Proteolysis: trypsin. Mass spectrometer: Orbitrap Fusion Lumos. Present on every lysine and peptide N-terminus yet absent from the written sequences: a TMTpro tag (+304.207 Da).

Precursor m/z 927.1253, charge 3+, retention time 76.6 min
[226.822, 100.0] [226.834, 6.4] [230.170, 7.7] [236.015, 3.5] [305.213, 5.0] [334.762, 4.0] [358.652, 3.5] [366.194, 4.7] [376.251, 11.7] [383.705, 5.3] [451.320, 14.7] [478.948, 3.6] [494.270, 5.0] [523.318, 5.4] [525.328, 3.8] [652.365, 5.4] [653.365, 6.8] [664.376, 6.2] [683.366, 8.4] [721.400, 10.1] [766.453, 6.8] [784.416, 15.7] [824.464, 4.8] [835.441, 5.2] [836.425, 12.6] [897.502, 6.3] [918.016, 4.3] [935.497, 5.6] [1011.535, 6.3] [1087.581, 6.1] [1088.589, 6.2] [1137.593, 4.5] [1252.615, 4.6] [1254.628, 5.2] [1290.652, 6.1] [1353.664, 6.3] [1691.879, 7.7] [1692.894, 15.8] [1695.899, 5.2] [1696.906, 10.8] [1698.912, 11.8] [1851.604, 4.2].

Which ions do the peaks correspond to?
305.213 = whole tag, 494.270 = y(4), 664.376 = y(6), 683.366 = b(4), 721.400 = y(7), 784.416 = b(5), 836.425 = y(8), 897.502 = b(6), 935.497 = y(9), 1011.535 = b(7), 1137.593 = y(11), 1252.615 = y(12), 1254.628 = b(10), 1353.664 = y(13)

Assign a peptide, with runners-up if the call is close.
1. GSSFTLNAGDTATDTTVN(deam)GGLFTAR [0.98]

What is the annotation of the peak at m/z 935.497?
The peak at m/z 935.497 is assigned to y(9), which represents the last 9 residues (VNGGLFTAR), charge 1+.